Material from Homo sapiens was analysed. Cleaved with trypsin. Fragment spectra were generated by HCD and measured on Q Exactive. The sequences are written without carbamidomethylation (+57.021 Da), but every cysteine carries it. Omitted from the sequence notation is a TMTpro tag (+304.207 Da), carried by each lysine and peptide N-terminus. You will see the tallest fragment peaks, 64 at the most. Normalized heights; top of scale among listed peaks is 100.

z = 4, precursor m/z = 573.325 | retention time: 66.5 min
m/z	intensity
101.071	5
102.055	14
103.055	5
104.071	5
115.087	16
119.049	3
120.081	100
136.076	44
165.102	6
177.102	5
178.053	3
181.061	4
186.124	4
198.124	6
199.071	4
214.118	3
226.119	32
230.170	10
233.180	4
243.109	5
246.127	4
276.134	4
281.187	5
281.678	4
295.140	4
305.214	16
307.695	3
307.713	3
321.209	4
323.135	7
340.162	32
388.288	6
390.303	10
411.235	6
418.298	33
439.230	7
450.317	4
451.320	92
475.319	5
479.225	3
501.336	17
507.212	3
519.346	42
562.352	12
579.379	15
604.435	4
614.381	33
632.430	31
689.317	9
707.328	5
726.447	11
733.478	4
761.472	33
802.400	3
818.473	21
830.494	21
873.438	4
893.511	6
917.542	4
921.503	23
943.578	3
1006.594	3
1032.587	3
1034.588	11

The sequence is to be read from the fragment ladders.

The neutral mass calculated from the precursor m/z 573.325 and charge 4+ is 2289.271 Da.

y ions in order from the C-terminus, measured from water plus a proton (19.018):
y1 451.320: +432.302 = K(+304.21)
y2 614.381: +163.061 = Y
y4 818.473: +204.092 = possibly F + G (order not shown)
y5 917.542: +99.069 = V
MH+ exceeds the last y ion by 1372.74, corresponding to a gap of unknown composition

b series, N-terminal residue first, counted from a proton (1.007):
b1 418.298: +417.291 = L/I with the terminal +304.21
b2 519.346: +101.048 = T
b3 632.430: +113.084 = L/I
b4 761.472: +129.042 = E
b5 921.503: +160.031 = C(+57.02)
b6 1034.588: +113.085 = L/I

Across the two ladders, b 1034.588 to the complement of y 917.542: 339.16 = a gap of unknown composition

Result: LTLECL(339.16 Da)V(204.092 Da)YK, incomplete where a mass is shown. Read L as L or I.

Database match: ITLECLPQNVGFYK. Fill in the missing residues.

PQN accounts for the 339.16 gap (calc. 339.154).
GF accounts for the 204.092 gap (calc. 204.090).
Calculated mass 2289.269 Da; observed 2289.271 Da.

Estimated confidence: confident
Matched peaks: 451.320: y1; 614.381: y2; 307.695: y2++; 818.473: y4; 917.542: y5; 418.298: b1; 519.346: b2; 632.430: b3; 761.472: b4; 921.503: b5; 1034.588: b6; 501.336: b2-H2O; 390.303: a1; 604.435: a3; 733.478: a4; 893.511: a5; 1006.594: a6; 186.124: internal NV-CO; 198.124: internal PQ-CO; 214.118: internal NV; 226.119: internal PQ; 243.109: internal QN; 340.162: internal PQN; 439.230: internal PQNV; 101.071: immonium Q; 102.055: immonium E; 120.081: immonium F; 136.076: immonium Y; 305.214: whole tag